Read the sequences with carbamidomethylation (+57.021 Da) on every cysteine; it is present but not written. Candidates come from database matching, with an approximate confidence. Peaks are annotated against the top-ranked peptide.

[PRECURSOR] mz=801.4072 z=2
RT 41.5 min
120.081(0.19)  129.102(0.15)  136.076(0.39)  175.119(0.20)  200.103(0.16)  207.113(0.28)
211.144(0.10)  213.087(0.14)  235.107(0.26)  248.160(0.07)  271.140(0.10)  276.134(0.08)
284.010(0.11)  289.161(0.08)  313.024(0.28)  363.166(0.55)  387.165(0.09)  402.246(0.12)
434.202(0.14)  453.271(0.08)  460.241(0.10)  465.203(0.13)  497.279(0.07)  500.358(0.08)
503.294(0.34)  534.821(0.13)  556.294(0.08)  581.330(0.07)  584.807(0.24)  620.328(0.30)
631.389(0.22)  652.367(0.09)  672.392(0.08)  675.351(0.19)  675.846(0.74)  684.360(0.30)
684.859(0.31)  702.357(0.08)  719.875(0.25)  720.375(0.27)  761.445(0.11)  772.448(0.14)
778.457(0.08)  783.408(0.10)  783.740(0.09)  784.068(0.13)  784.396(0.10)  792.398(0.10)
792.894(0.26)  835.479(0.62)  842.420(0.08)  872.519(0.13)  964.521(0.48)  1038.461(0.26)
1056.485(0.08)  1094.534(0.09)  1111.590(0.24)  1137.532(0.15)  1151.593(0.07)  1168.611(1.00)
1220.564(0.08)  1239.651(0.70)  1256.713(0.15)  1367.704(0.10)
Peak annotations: 175.12 -> y1 +R, 289.16 -> y2 +N, 402.25 -> y3 +L, 503.29 -> y4 +T, 631.39 -> y5 +K, 778.46 -> y6 +F, 835.48 -> y7 +G, 964.52 -> y8 +E, 1111.59 -> y9 +F, 556.29 -> y9^2, 1168.61 -> y10 +G, 584.81 -> y10^2, 1239.65 -> y11 +A, 620.33 -> y11^2, 1367.70 -> y12 +Q, 684.36 -> y12^2, 719.88 -> y13^2 +A, 235.11 -> b2 +YA, 363.17 -> b3 +Q, 434.20 -> b4 +A, 1151.59 -> y10-NH3, 675.35 -> y12-H2O^2, 675.85 -> y12-NH3^2, 207.11 -> a2, 792.40 -> parent-H2O^2, 792.89 -> parent-NH3^2, 200.10 -> internal AQ, 271.14 -> internal AQA, 276.13 -> internal AGF, 120.08 -> imm. F, 136.08 -> imm. Y, 684.86 -> y12^2 13C, 720.38 -> y13^2 13C
First choice: YAQAGFEGFKTLNR (99%)
PTMs: none | Formula: C73H108N20O21 | Theoretical neutral mass: 1600.7998 Da | Precursor mass error: +0.0 ppm | Intensity explained: 73% | Bond coverage: 13 of 13 | Organism: Homo sapiens | Neutral mass: 1600.800 Da | Residues the ladder does not order: none

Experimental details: The sample under study is from Homo sapiens. Protease for the digest: trypsin. The technique used to fragment the peptides was HCD.